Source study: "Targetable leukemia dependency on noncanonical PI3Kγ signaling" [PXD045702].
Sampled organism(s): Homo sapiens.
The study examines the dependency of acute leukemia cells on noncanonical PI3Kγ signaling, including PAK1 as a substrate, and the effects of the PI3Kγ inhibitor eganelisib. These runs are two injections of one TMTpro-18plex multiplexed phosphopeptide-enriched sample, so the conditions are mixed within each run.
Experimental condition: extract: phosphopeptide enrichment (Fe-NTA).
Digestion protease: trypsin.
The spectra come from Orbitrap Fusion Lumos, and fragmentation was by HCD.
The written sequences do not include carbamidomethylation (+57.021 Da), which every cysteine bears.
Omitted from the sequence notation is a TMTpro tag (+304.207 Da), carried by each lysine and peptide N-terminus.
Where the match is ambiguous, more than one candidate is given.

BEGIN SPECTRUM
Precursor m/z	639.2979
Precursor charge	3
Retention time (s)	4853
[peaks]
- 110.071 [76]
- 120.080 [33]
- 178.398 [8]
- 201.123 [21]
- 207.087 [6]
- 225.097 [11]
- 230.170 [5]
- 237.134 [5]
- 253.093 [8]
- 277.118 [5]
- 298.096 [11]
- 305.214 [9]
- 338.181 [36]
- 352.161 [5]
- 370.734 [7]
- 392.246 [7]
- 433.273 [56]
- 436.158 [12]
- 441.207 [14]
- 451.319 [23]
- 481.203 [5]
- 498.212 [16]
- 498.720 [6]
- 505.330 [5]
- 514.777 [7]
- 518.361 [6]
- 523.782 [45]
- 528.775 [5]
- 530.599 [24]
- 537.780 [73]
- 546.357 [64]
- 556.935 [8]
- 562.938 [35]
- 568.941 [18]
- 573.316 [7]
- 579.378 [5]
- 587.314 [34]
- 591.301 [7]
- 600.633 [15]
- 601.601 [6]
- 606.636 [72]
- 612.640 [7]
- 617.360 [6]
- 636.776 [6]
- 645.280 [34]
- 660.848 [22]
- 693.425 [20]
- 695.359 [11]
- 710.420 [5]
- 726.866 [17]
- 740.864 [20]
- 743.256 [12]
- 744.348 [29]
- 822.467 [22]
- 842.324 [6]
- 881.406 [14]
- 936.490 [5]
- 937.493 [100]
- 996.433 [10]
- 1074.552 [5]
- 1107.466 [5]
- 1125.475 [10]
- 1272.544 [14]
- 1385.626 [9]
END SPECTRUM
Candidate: QIFEDHVFCHS[Phospho]L
Match probability: 99%
Molecular formula: C77[13C]7H124N19[15N]2O26PS
Calculated mass: 1914.8660 Da
Error: +3.0 ppm
Protein match: Calcium-binding and coiled-coil domain-containing protein 2 (CALCOCO2, Q13137)
Residues: 435-446
Organism: Homo sapiens
Neutral mass: 1914.872 Da
Residues whose order the peaks leave open: H10-L12
Peaks accounted for:
- y3+, 436.158
- y5+, 743.256
- y6+, 842.324
- b1+, 433.273
- b2+, 546.357
- b3+, 693.425
- b4+, 822.467
- b5+, 937.493
- b6+, 1074.552
- b6++, 537.780
- b7++, 587.314
- b8++, 660.848
- b9++, 740.864
- y2-H3PO4+, 201.123
- y3-H3PO4+, 338.181
- y4-H3PO4+, 498.212
- y5-H3PO4+, 645.280
- y6-H3PO4+, 744.348
- y7-H3PO4+, 881.406
- y7-H3PO4++, 441.207
- y8-H3PO4+, 996.433
- y8-H3PO4++, 498.720
- y9-H3PO4+, 1125.475
- y10-H3PO4+, 1272.544
- y10-H3PO4++, 636.776
- y11-H3PO4+, 1385.626
- b6-H2O++, 528.775
- a2+, 518.361
- p-H3PO4+++, 606.636
- DH-CO internal, 225.097
- HV internal, 237.134
- DH internal, 253.093
- FE internal, 277.118
- CH internal, 298.096
- DHV internal, 352.161
- EDHV internal, 481.203
- imm. H, 110.071
- imm. F, 120.080
- cleaved tag, 305.214